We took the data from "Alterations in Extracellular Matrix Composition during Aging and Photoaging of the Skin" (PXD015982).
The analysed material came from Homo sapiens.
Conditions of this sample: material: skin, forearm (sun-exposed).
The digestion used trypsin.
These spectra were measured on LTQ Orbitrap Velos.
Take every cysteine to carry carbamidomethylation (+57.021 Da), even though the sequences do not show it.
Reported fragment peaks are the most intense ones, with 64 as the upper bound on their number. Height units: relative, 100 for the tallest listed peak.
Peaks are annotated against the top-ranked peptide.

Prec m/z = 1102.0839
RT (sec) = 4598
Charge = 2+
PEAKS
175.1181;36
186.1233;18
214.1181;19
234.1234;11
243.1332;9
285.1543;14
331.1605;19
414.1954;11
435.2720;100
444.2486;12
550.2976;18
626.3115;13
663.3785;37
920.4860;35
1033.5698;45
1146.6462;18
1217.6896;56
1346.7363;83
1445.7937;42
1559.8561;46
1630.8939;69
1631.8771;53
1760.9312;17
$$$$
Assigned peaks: y1 175.1181; y3 435.2720; y4 550.2976; y5 663.3785; y7 920.4860; y8 1033.5698; y9 1146.6462; y10 1217.6896; y11 1346.7363; y12 1445.7937; y13 1559.8561; y14 1630.8939; b3 331.1605; b4 444.2486; b6-H2O 626.3115; int(NV-CO) 186.1233; int(NV) 214.1181; int(LE) 243.1332; int(ANV) 285.1543; int(EANV) 414.1954
Candidate sequences:
1. KSDLEANVEALIQEIDFLR, probability 0.99
Chemical formula: C97H159N25O33 | Monoisotopic mass: 2202.1532 Da | Error: +0.0 ppm | Matched intensity: 90% | Bonds covered: 14 of 18 | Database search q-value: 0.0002 | Residues the ladder does not order: K1-D3, Q13-E14, F17-L18